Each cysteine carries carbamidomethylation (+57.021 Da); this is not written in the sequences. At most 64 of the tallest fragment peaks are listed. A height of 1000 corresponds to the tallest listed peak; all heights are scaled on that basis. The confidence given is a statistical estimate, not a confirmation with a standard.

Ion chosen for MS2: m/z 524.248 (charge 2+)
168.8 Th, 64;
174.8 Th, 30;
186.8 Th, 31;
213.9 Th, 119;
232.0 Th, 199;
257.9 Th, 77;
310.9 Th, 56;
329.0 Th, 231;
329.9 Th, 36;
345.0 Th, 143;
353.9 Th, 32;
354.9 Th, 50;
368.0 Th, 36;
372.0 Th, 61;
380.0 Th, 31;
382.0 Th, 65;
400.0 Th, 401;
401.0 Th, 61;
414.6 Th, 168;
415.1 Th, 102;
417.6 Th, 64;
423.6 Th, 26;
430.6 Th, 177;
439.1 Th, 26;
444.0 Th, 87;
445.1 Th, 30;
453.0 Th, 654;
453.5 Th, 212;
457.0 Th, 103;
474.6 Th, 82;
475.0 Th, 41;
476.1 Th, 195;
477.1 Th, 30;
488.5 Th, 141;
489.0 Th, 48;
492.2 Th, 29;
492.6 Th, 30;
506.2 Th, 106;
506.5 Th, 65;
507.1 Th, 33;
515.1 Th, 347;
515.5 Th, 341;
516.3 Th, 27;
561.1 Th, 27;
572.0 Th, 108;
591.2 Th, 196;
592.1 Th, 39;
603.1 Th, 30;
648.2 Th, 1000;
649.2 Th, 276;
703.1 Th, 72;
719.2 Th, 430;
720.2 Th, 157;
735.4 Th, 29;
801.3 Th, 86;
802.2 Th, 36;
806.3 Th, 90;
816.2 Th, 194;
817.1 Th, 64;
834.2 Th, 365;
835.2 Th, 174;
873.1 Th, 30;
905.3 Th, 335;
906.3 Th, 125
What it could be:
1. AAADAGDMLGR: 99%
Mods: none
Formula: C41H70N14O16S
Calculated mass: 1046.4815 Da
Matched intensity: 74%
Bonds covered: 10 of 10
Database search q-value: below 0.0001
Precursor neutral mass: 1046.481 Da
Peak labels:
- y2, 232.0
- y3, 345.0
- y4, 476.1
- y5, 591.2
- y6, 648.2
- y7, 719.2
- y8, 834.2
- y8^2, 417.6
- y9, 905.3
- y9^2, 453.0
- y10^2, 488.5
- b3, 213.9
- b4, 329.0
- b5, 400.0
- b6, 457.0
- b7, 572.0
- b8, 703.1
- b9, 816.2
- b10, 873.1
- y9-18^2, 444.0
- b4-18, 310.9
- b5-18, 382.0
- b6-18, 439.1
- a5, 372.0
- p-18^2, 515.1
- b5 isotope, 401.0
- y4 isotope, 477.1
- y5 isotope, 592.1
- y6 isotope, 649.2
- y7 isotope, 720.2
- y8 isotope, 835.2
- y9 isotope, 906.3

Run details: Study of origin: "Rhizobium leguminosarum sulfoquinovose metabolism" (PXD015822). The sample analysed here came from Rhizobium cf. leguminosarum. Recorded for this sample: material: whole cell lysate; treatment: sulfoquinovose. The proteins were cleaved with trypsin. The instrument in this experiment was LTQ Orbitrap Elite; ions were fragmented by CID. Expect fragment mass errors of up to 0.5 m/z.